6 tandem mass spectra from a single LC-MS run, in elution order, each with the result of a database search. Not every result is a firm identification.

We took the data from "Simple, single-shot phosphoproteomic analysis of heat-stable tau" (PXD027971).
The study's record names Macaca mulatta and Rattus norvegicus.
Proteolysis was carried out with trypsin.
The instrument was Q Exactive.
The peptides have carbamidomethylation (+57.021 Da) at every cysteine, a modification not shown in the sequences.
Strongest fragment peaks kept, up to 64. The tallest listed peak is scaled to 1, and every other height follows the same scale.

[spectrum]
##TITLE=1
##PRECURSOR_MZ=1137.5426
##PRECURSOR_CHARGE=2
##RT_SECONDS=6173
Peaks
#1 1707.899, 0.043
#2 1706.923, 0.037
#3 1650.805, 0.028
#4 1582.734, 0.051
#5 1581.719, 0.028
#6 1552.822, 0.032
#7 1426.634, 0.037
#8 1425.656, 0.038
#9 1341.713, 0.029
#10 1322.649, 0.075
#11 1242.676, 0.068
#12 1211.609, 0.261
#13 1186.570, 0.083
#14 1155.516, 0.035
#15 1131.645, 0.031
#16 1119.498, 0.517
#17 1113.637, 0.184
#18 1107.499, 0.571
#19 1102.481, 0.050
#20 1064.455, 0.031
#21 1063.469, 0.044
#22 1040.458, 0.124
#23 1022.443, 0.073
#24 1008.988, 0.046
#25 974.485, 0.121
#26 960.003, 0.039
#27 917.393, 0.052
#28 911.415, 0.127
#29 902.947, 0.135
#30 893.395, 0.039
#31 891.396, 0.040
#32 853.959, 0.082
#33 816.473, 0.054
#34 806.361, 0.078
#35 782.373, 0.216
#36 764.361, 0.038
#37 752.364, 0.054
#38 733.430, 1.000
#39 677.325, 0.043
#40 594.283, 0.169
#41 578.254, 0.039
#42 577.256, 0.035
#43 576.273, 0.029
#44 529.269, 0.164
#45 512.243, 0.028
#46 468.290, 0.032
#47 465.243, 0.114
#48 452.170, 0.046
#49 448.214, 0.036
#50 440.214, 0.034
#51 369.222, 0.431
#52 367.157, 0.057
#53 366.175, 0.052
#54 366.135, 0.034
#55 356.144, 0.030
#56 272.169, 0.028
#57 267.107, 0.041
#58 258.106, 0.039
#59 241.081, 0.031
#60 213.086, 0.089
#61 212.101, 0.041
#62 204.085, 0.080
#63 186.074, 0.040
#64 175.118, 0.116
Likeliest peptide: QEPDPGPNVEPSIT(ph)PPAVPPR
Confidence: probable
Alternative assignments: none
Calculated mass: 2273.0729 Da; Matched intensity: 53%; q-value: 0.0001
Peak labels: y1 = 175.118 | int(PN) = 212.101 | int(PD) = 213.086 | b2-NH3 = 241.081 | b2 = 258.106 | y2 = 272.169 | int(PGPN) = 366.175 | int(PDPG) = 367.157 | y3 = 369.222 | int(PNVE) = 440.214 | b4-H2O = 452.170 | int(PGPNV) = 465.243 | y4 = 468.290 | int(PDPGPN) = 578.254 | int(PGPNVE) = 594.283 | y7 = 733.430 | y8-H3PO4 = 816.473 | y17-H3PO4 2+ = 853.959 | y17 2+ = 902.947 | b9-NH3 = 917.393 | y19-H3PO4 2+ = 960.003 | y19 2+ = 1008.988 | b10 = 1063.469 | y11-H3PO4 = 1113.637 | y11 = 1211.609 | y12-H3PO4 = 1242.676 | y12-H2O = 1322.649 | y15 = 1650.805 | y17-H3PO4 = 1706.923

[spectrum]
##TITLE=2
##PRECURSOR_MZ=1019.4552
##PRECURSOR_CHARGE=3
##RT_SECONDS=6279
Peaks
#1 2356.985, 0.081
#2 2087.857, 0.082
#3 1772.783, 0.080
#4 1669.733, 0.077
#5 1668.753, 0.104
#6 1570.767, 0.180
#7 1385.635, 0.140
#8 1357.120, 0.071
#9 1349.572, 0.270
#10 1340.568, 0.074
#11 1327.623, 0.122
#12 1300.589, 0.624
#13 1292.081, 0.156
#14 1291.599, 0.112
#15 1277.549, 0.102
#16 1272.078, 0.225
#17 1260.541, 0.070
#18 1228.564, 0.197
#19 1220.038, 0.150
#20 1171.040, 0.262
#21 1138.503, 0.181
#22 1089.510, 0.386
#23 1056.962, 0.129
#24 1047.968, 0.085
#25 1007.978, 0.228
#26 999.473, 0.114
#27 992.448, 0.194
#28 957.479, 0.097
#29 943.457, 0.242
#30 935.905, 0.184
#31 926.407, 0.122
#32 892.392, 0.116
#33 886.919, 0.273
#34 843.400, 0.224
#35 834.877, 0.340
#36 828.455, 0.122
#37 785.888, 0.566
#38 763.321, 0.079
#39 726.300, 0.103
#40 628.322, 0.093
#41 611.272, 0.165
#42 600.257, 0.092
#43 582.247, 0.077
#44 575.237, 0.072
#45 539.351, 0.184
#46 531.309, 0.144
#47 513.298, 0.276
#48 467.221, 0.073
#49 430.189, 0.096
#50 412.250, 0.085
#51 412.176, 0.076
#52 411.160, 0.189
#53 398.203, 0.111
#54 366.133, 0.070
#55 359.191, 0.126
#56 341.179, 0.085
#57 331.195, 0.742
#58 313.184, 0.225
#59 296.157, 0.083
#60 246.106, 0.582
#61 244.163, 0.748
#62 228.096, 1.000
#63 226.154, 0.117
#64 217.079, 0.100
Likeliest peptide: STGLGSDYYELSDSRGNAQESLDTVS(ph)PK
Confidence: confident
Alternative assignments: none
Calculated mass: 3055.3295 Da; Matched intensity: 86%
Peak labels: int(ES) = 217.079 | y2-H2O = 226.154 | b3-H2O = 228.096 | y2 = 244.163 | b3 = 246.106 | y3-H3PO4 = 313.184 | a4 = 331.195 | b4-H2O = 341.179 | b4 = 359.191 | b5-H2O = 398.203 | y3 = 411.160 | y4-H3PO4 = 412.250 | y5-H3PO4 = 513.298 | b7-H2O = 600.257 | y5 = 611.272 | y6-H3PO4 = 628.322 | y6 = 726.300 | b8-H2O = 763.321 | y15-H3PO4 2+ = 785.888 | y15 2+ = 834.877 | y16-H3PO4 2+ = 843.400 | y17-H3PO4 2+ = 886.919 | y16 2+ = 892.392 | y8 = 926.407 | y17 2+ = 935.905 | y18-H3PO4 2+ = 943.457 | y9-H3PO4 = 957.479 | y18 2+ = 992.448 | y19-H3PO4 2+ = 1007.978 | y19-H2O 2+ = 1047.968 | y19 2+ = 1056.962 | y20-H3PO4 2+ = 1089.510 | y20 2+ = 1138.503 | y21-H3PO4 2+ = 1171.040 | y21 2+ = 1220.038 | y22-H3PO4 2+ = 1228.564 | y23-H3PO4 2+ = 1272.078 | y22 2+ = 1277.549 | y24-H3PO4 2+ = 1300.589 | y13-H3PO4 = 1327.623 | y24-H2O 2+ = 1340.568 | y24 2+ = 1349.572 | y25-H3PO4 2+ = 1357.120 | y26-H3PO4 2+ = 1385.635 | y15-H3PO4 = 1570.767 | y15 = 1668.753

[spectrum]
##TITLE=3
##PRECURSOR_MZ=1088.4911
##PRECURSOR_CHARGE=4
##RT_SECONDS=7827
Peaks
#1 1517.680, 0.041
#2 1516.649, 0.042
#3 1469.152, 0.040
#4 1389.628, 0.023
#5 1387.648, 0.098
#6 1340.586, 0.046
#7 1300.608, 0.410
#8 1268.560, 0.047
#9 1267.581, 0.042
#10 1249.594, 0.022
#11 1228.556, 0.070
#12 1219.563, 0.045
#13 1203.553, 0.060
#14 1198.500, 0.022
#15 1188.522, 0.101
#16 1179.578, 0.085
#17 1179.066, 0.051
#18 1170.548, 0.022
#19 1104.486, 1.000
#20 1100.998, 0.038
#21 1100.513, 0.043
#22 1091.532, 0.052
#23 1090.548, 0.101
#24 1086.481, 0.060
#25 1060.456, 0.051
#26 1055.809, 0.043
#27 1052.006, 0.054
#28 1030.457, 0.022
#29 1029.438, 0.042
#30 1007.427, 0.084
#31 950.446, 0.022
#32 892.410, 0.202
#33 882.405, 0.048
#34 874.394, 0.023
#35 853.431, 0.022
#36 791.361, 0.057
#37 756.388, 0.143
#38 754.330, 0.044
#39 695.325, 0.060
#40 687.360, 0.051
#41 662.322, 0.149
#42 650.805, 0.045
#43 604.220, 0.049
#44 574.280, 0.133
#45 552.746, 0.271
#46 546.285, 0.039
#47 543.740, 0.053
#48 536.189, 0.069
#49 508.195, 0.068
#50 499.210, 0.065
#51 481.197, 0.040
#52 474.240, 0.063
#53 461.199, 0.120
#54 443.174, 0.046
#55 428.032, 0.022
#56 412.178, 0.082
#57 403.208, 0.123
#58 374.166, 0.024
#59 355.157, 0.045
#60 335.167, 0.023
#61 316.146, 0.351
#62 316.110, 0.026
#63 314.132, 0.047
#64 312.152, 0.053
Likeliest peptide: SPFEIIS(ph)PPAS(ph)PPEM(ox)TGQRVPSAPGQESPVPDTESTAPMR
Confidence: possible
Alternative assignments: SPFEIIS(ph)PPASPPEM(ox)TGQRVPS(ph)APGQESPVPDTESTAPMR, unlikely; SPFEIIS(ph)PPASPPEM(ox)TGQRVPSAPGQES(ph)PVPDTESTAPMR, unlikely
Positional isomers that this scan does not fully resolve.
Peak labels (first sequence): int(VPD) = 312.152 | int(ESP) = 314.132 | int(PFE) = 374.166 | y3 = 403.208 | int(PGQE) = 412.178 | int(PDTE) = 443.174 | b4 = 461.199 | y4 = 474.240 | int(PGQES) = 499.210 | y10-H2O 2+ = 543.740 | a5 = 546.285 | y10 2+ = 552.746 | b5 = 574.280 | y12 2+ = 650.805 | y6 = 662.322 | b6 = 687.360 | b7-H3PO4 = 756.388 | y7 = 791.361 | b8-H3PO4 = 853.431 | y8-H2O = 874.394 | y8 = 892.410 | y9 = 1007.427 | b9-H2O = 1030.457 | y10-H2O = 1086.481 | y10 = 1104.486 | b11-H3PO4 = 1188.522 | y11 = 1203.553 | y12 = 1300.608 | y37 3+ = 1340.586 | y13 = 1387.648

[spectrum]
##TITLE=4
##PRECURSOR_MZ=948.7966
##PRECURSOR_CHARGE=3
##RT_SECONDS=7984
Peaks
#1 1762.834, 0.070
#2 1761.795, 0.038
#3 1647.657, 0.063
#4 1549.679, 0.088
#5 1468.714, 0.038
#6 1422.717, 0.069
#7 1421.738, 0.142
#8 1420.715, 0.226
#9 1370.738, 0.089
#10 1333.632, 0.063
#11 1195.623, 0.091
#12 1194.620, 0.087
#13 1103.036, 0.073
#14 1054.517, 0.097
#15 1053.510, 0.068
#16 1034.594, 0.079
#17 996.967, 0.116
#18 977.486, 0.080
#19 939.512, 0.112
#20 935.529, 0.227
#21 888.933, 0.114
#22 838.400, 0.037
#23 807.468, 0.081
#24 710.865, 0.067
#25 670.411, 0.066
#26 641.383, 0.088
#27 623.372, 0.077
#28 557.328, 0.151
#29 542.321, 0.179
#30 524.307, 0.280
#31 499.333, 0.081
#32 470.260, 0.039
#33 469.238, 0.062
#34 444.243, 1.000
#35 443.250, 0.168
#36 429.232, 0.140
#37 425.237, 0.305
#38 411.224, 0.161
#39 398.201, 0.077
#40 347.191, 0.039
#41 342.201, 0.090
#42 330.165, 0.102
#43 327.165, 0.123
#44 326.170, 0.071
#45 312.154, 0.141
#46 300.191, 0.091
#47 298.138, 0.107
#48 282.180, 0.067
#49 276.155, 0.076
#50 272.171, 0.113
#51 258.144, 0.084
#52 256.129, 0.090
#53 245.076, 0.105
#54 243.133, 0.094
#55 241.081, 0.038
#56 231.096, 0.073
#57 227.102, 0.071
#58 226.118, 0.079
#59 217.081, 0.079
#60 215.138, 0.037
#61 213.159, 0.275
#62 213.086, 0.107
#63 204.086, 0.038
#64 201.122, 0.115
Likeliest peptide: VIETVVISETGES(ph)PECVGAHLLPAEK
Confidence: probable
Alternative assignments: none
Calculated mass: 2843.3664 Da; Matched intensity: 73%
Peak labels: int(TV) = 201.122 | int(ET-H2O) = 213.086 | b2 = 213.159 | int(IE-CO) = 215.138 | int(SE) = 217.081 | int(PE) = 227.102 | int(ET) = 231.096 | int(IE) = 243.133 | y2-H2O = 258.144 | y2 = 276.155 | int(LPA) = 282.180 | int(PAE) = 298.138 | int(TVV) = 300.191 | y3-NH3 = 330.165 | b3 = 342.201 | y3 = 347.191 | int(LPAE) = 411.224 | b4-H2O = 425.237 | int(ETVV) = 429.232 | b4 = 443.250 | y4 = 444.243 | b5-H2O = 524.307 | b5 = 542.321 | y5 = 557.328 | b6-H2O = 623.372 | b6 = 641.383 | y6 = 670.411 | y13 2+ = 710.865 | y7 = 807.468 | y16-H3PO4 2+ = 838.400 | y17-H3PO4 2+ = 888.933 | y9 = 935.529 | y19-H3PO4 2+ = 996.967 | y10 = 1034.594 | y20-H3PO4 2+ = 1053.510 | y21-H3PO4 2+ = 1103.036 | y11 = 1194.620 | y11 isotope = 1195.623 | y13 = 1420.715

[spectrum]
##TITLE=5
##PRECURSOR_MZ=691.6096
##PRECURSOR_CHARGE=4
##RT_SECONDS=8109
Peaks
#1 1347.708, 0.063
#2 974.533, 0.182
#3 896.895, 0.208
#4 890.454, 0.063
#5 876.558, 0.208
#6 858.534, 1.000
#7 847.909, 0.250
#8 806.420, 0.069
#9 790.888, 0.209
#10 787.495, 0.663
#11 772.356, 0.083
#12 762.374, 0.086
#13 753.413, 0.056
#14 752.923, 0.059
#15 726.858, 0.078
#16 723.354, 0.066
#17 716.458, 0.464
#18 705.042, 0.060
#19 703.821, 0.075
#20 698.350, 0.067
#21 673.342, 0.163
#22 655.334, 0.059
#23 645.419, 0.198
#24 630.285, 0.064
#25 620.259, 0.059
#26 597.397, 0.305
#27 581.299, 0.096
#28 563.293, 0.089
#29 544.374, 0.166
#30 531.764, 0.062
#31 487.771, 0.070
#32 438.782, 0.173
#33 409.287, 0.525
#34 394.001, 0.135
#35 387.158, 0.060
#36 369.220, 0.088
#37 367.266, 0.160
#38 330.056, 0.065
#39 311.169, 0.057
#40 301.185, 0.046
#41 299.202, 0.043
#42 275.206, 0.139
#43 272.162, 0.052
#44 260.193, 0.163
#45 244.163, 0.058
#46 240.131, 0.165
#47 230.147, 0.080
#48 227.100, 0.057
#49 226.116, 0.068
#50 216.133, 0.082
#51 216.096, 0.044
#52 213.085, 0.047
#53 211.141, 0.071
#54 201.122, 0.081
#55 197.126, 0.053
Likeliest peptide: TKEQAS(ph)HLGGAVFSGAGNIAAATGLVKK
Confidence: probable
Alternative assignments: none
Calculated mass: 2762.4116 Da; Matched intensity: 51%; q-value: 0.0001
Peak labels: int(SGA) = 216.096 | b2 = 230.147 | y2 = 275.206 | b11-H3PO4 2+ = 531.764 | y5 = 544.374 | b12-H3PO4 2+ = 581.299 | b12 2+ = 630.285 | y6 = 645.419 | b14-H3PO4 2+ = 698.350 | b13 2+ = 703.821 | y7 = 716.458 | b15-H3PO4 2+ = 726.858 | y16 2+ = 752.923 | b16-H3PO4 2+ = 762.374 | y8 = 787.495 | b17-H3PO4 2+ = 790.888 | b18-H3PO4 2+ = 847.909 | y9 = 858.534 | b18 2+ = 896.895

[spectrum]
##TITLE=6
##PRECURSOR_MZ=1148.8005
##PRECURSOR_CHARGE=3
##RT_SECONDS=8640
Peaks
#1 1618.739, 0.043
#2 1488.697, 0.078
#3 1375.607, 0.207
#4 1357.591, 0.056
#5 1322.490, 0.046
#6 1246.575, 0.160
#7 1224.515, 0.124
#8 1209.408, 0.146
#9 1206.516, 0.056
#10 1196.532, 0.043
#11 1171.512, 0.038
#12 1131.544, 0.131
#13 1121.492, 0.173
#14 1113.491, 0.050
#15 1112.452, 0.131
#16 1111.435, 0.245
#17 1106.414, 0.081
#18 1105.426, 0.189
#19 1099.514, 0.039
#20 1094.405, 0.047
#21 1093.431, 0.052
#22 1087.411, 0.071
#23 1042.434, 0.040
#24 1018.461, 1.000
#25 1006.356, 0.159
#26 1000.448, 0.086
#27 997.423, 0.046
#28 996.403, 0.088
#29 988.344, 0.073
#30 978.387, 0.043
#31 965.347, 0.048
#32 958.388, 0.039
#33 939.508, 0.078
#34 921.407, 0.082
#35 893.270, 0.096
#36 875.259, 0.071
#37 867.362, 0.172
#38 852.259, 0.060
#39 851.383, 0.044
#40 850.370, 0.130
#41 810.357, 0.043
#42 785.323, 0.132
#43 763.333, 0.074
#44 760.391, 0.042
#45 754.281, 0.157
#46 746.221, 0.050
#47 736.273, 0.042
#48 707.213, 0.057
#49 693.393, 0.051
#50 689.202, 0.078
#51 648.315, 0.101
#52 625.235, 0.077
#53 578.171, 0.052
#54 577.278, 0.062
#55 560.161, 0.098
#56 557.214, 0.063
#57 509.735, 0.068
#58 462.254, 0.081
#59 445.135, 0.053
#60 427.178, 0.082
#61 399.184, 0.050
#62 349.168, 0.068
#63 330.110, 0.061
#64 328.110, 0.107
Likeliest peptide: EAM(ox)DDEGELVPDDVS(ph)EEIEDLPASDADLDSK
Confidence: confident
Alternative assignments: none
Calculated mass: 3443.3859 Da; Matched intensity: 62%; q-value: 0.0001
Peak labels: int(PDD) = 328.110 | b3-H2O = 330.110 | y3 = 349.168 | int(VPDD) = 427.178 | b4-H2O = 445.135 | y4 = 462.254 | y10 2+ = 509.735 | int(PASDAD) = 557.214 | b5-H2O = 560.161 | y5 = 577.278 | b5 = 578.171 | y6 = 648.315 | b6-H2O = 689.202 | b6 = 707.213 | b7-H2O = 746.221 | y7 = 763.333 | y8 = 850.370 | b8-H2O = 875.259 | b8 = 893.270 | y9 = 921.407 | b9-H2O = 988.344 | y10-H2O = 1000.448 | b9 = 1006.356 | y10 = 1018.461 | b10-H2O = 1087.411 | b10 = 1105.426 | y21-H3PO4 2+ = 1121.492 | y11 = 1131.544 | y12 = 1246.575 | y13-H2O = 1357.591 | y13 = 1375.607 | y14 = 1488.697